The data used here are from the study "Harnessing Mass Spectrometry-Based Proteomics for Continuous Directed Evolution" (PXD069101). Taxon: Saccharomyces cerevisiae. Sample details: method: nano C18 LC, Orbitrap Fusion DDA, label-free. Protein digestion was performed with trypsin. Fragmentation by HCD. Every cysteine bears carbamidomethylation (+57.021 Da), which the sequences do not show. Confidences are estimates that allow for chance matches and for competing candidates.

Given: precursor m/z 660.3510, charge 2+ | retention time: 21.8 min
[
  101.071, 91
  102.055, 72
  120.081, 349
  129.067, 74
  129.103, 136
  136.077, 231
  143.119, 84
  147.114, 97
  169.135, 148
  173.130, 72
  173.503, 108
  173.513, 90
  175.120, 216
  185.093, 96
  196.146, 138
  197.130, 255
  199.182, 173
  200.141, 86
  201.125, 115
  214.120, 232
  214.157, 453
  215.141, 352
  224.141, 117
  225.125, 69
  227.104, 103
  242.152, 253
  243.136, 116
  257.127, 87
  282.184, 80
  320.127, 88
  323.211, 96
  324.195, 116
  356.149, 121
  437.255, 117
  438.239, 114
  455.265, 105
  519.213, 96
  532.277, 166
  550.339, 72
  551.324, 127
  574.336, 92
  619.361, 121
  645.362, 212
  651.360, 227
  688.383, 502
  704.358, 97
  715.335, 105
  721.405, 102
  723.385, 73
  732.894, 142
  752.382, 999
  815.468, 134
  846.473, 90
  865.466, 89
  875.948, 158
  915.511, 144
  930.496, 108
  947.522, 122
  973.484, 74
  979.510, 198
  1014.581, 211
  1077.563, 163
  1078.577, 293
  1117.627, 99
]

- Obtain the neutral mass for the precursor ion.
  It comes to 1318.687 Da, via (m/z − 1.00728) × 2.

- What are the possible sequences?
  1) EIFDGIIGNDVK - very strong, 99%

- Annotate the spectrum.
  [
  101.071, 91 none
  102.055, 72 a1
  120.081, 349 imm. F
  129.067, 74 none
  129.103, 136 y1-H2O
  136.077, 231 none
  143.119, 84 none
  147.114, 97 y1
  169.135, 148 none
  173.130, 72 none
  173.503, 108 none
  173.513, 90 none
  175.120, 216 none
  185.093, 96 none
  196.146, 138 none
  197.130, 255 none
  199.182, 173 none
  200.141, 86 none
  201.125, 115 none
  214.120, 232 none
  214.157, 453 none
  215.141, 352 a2
  224.141, 117 none
  225.125, 69 b2-H2O
  227.104, 103 none
  242.152, 253 none
  243.136, 116 b2
  257.127, 87 none
  282.184, 80 none
  320.127, 88 none
  323.211, 96 none
  324.195, 116 none
  356.149, 121 none
  437.255, 117 none
  438.239, 114 none
  455.265, 105 none
  519.213, 96 none
  532.277, 166 y5
  550.339, 72 none
  551.324, 127 none
  574.336, 92 none
  619.361, 121 none
  645.362, 212 y6
  651.360, 227 none
  688.383, 502 none
  704.358, 97 none
  715.335, 105 none
  721.405, 102 none
  723.385, 73 none
  732.894, 142 none
  752.382, 999 none
  815.468, 134 y8
  846.473, 90 none
  865.466, 89 none
  875.948, 158 none
  915.511, 144 none
  930.496, 108 y9
  947.522, 122 none
  973.484, 74 none
  979.510, 198 none
  1014.581, 211 none
  1077.563, 163 y10
  1078.577, 293 none
  1117.627, 99 none
]

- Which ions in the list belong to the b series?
  b2.

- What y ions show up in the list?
  y1, y5, y6, y8, y9 and y10.

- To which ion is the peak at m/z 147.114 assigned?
  That's y1 at m/z 147.114, in other words the last residue (K), charge 1+.